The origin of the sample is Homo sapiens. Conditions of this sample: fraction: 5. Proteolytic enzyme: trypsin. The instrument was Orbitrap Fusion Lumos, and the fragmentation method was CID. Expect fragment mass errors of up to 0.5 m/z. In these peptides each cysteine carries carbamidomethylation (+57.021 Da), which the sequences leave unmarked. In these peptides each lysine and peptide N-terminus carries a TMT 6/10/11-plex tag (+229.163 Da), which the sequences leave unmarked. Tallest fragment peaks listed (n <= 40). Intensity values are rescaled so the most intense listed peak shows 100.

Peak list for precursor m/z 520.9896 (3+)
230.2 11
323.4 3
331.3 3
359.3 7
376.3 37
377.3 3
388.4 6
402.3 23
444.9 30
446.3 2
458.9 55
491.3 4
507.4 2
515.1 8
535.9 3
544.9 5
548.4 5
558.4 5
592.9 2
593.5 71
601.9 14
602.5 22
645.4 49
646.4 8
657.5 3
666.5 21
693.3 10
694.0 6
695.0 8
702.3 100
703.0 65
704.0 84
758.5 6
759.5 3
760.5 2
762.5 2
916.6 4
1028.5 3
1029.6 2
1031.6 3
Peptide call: ESKLPGDK (confidence 99%)
Modifications: only the fixed ones
Calculated mass: 1559.9491 Da
Cleavages seen: 7 of 7
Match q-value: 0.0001
Source protein: Calnexin (CANX, P27824)
Residues: 111-118
Residues whose order the peaks leave open: none
Ions assigned: y1 (376.3) | y2 (491.3) | y3 (548.4) | y4 (645.4) | y4(2+) (323.4) | y5 (758.5) | y6(2+) (558.4) | y7(2+) (601.9) | b2 (446.3) | b3(2+) (402.3) | b4 (916.6) | b4(2+) (458.9) | b5(2+) (507.4) | b6(2+) (535.9) | b7(2+) (593.5) | a1 (331.3) | y1 13C (377.3) | y4 13C (646.4) | y5 13C (759.5)